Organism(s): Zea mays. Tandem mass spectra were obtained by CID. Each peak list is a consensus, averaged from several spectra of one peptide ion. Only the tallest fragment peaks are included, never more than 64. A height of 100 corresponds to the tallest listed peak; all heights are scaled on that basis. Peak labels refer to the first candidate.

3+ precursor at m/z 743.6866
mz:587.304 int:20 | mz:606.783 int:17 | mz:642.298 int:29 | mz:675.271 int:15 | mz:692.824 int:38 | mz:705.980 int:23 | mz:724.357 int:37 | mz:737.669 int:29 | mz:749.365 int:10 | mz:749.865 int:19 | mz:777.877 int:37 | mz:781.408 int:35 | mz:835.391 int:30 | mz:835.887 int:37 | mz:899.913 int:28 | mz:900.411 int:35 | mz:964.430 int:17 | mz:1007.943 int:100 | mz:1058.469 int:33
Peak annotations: y6 (587.304) | y7 (724.357) | y11 2+ (606.783) | y12 2+ (642.298) | y13 2+ (692.824) | y14 2+ (749.365) | y15 2+ (777.877) | y16 2+ (835.391) | y17 2+ (899.913) | y18 2+ (964.430) | y19 2+ (1007.943) | y20 2+ (1058.469) | y20 3+ (705.980) | b6 (675.271) | prec-H2O 3+ (737.669) | y16 2+ isotope (835.887) | y17 2+ isotope (900.411)
Top hit: ITSEEDGLTAC[Carbamidomethyl]NTLHSAGPQK
Estimated confidence: very strong
Runners-up: n/a
Modifications: carbamidomethylation on C11
Bonds covered: 12 of 20
Order taken from the database: C11-L14, S16-K21